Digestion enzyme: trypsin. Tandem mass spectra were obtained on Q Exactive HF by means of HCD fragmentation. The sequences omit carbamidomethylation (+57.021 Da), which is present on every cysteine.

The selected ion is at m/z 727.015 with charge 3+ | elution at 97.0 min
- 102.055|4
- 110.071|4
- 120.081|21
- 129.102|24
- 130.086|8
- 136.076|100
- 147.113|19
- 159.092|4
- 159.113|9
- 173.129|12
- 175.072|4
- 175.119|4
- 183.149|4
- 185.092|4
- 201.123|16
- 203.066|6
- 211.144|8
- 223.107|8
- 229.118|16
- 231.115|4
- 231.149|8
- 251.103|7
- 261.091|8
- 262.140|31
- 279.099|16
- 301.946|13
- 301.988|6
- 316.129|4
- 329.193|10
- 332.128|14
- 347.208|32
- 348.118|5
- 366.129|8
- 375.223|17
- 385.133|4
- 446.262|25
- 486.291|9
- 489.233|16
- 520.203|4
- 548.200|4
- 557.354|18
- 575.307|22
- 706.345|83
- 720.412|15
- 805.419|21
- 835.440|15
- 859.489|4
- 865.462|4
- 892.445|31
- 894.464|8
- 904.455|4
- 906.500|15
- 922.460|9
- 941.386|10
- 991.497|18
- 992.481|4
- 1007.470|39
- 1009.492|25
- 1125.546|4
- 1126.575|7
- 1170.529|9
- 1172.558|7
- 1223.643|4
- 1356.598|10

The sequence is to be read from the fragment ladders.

Precursor: m/z 727.015; charge: 3+; neutral mass: 2178.023 Da.

The y series goes from the C-terminus, and its starting value is water plus a proton (19.018):
y1 147.113: +128.095 = K
y2 262.140: +115.027 = D
y3 375.223: +113.083 = L/I
y4 446.262: +71.039 = A
y5 575.307: +129.045 = E
y6 706.345: +131.038 = M
y7 805.419: +99.074 = V
y8 892.445: +87.026 = S
y9 1007.470: +115.025 = D
y10 1170.529: +163.059 = Y
Last y ion to whole peptide (MH+): 1008.50 = a gap, left open

b series, reading in from the N-terminus, initial value a proton (1.007):
b 347.208: +346.201 = a gap, left open
b 557.354: +210.146 = perhaps L/I + P (order unknown)
b 720.412: +163.058 = Y
b 835.440: +115.028 = D
b 922.460: +87.020 = S
b 1009.492: +87.032 = S
b 1172.558: +163.066 = Y

These steps get as far as [346.201 Da][210.146 Da]YDSSYDSVMEALDK, leaving the gaps open. L = Leu or Ile.

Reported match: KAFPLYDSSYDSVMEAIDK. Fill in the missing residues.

- KAF: calculated 346.200, observed 346.201
- PL: calculated 210.137, observed 210.146
The peptide's calculated mass is 2178.019 Da.

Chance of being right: 99%
Assigned peaks: immonium E 102.06; immonium F 120.08; y1-H2O 129.10; y1-NH3 130.09; immonium Y 136.08; y1 147.11; internal SS 175.07; internal PL-CO 183.15; internal ID-CO 201.12; internal DS 203.07; internal PL 211.14; internal SY-CO 223.11; internal ID 229.12; internal VM 231.12; internal SY 251.10; internal ME 261.09; y2 262.14; internal YD 279.10; b3-H2O 329.19; internal MEA 332.13; b3 347.21; internal YDS-H2O 348.12; internal YDS 366.13; y3 375.22; y4 446.26; internal PLYD 489.23; b5 557.35; y5 575.31; y6 706.35; b6 720.41; y7 805.42; b7 835.44; y8 892.45; b8-H2O 904.46; b8 922.46; b9-H2O 991.50; b9-NH3 992.48; y9 1007.47; b9 1009.49; y10 1170.53; b10 1172.56; b12-H2O 1356.60